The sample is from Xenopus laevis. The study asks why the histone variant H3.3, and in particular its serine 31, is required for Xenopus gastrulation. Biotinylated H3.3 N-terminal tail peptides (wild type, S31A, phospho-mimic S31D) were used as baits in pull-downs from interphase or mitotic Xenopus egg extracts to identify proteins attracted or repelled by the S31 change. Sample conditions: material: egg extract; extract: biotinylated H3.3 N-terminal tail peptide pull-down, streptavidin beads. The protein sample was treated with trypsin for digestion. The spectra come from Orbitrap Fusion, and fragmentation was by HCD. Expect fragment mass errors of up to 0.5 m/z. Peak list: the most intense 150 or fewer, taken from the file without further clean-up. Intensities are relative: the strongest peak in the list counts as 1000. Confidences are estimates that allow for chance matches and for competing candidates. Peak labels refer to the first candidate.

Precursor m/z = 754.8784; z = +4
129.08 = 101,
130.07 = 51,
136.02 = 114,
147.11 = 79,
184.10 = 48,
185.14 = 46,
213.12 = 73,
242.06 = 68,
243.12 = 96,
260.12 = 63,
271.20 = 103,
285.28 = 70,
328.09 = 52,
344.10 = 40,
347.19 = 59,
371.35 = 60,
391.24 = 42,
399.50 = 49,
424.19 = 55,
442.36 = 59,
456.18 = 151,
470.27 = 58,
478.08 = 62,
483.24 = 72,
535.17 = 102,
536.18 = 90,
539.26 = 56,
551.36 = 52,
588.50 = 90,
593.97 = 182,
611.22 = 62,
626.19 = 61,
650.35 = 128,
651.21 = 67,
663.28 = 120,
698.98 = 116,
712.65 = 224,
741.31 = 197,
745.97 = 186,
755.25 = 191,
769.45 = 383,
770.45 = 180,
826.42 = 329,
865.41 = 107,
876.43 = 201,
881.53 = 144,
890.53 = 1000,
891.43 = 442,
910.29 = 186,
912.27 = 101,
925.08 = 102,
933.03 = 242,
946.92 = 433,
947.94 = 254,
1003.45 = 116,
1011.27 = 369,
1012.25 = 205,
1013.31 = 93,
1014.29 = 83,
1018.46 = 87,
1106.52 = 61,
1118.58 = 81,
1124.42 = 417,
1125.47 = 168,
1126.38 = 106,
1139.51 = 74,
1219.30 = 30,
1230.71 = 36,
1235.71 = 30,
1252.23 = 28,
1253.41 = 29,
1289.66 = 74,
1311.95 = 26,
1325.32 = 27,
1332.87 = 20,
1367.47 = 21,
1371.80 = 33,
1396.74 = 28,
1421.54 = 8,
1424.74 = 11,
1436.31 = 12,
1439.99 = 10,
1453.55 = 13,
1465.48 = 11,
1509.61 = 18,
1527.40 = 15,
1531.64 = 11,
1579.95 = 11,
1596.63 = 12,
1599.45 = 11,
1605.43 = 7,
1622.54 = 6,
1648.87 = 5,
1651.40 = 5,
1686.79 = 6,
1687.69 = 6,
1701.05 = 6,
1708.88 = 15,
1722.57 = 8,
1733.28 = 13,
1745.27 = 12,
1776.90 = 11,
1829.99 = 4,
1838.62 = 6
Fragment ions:
| m/z | ion |
|---|---|
| 147.11 | y1 +K |
| 260.12 | y2 +I |
| 347.19 | y3 +S |
| 478.08 | y4 +M |
| 535.17 | y5 +G |
| 650.35 | y6 +D |
| 391.24 | y7(2+) +M |
| 910.29 | y8 +E |
| 1011.27 | y9 +T |
| 1124.42 | y10 +L |
| 456.18 | b5 |
| 626.19 | b7 +IG |
| 741.31 | b8 +D |
| 371.35 | b8(2+) |
| 912.27 | b11 +GGG |
| 663.28 | b15(2+) |
| 712.65 | b16(2+) +V |
| 769.45 | b17(2+) +I |
| 826.42 | b18(2+) +N |
| 890.53 | b19(2+) +Q |
| 593.97 | b19(3+) |
| 946.92 | b20(2+) +I |
| 1003.45 | b21(2+) +L |
| 1118.58 | b23(2+) +TE |
| 745.97 | b23(3+) |
| 129.08 | y1-18 |
| 242.06 | y2-18 |
| 243.12 | y2-17 |
| 1106.52 | y10-18 |
| 881.53 | b19-18(2+) |
| 651.21 | y6 isotope |
| 1012.25 | y9 isotope |
| 1125.47 | y10 isotope |
ID: ARGGNIGDGGGAADRVINQILTEMDGMSIK (confident)
Modifications: none
Error: -0.7 ppm
Bonds covered: 19 of 29
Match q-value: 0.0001
Measured neutral mass: 3015.484 Da
Residues whose order the peaks leave open: A1-N5, I6-G7, A12-R15